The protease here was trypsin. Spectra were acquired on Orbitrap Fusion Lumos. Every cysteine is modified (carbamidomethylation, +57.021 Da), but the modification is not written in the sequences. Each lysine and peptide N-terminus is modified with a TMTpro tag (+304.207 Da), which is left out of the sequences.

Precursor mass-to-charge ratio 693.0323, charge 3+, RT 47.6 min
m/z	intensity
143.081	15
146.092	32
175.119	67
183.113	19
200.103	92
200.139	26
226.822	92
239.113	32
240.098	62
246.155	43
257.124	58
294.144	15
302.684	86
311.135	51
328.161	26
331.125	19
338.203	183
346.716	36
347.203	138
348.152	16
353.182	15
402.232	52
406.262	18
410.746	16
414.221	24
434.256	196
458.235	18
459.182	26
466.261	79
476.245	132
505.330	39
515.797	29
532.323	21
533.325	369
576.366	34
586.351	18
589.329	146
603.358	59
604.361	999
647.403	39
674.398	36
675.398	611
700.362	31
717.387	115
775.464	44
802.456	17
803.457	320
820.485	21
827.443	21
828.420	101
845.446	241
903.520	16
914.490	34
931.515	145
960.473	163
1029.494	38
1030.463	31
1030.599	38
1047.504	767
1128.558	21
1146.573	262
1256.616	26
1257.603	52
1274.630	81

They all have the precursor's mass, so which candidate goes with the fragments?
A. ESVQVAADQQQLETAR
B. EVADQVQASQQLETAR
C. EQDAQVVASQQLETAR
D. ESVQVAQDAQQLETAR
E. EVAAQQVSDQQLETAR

E, namely EVAAQQVSDQQLETAR. Per candidate, the matched b and y ions number 8 for A, 10 for B, 8 for C, 8 for D and 17 for E.

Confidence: 0.99
Explained peaks: 604.361: b3, 1047.504: y9, 675.398: b4, 533.325: b2, 803.457: b5, 1146.573: y10, 845.446: y7, 434.256: b1, 960.473: y8, 589.329: y5, 931.515: b6, 347.203: y3, 476.245: y4, 717.387: y6, 828.420: y7-NH3, 200.103: int AQ, 1274.630: y11, 175.119: y1, 257.124: int QQ, 1257.603: y11-NH3, 775.464: a5, 246.155: y2, 505.330: a2, 647.403: a4, 1029.494: y9-H2O, 576.366: a3, 914.490: b6-NH3, 700.362: y6-NH3, 1256.616: y11-H2O, 328.161: int AQQ, 459.182: int SDQQ, 414.221: y7-H2O++, 827.443: y7-H2O, 1128.558: y10-H2O, 331.125: int SDQ, 406.262: a1, 586.351: b3-H2O, 458.235: y4-H2O, 903.520: a6, 143.081: int AA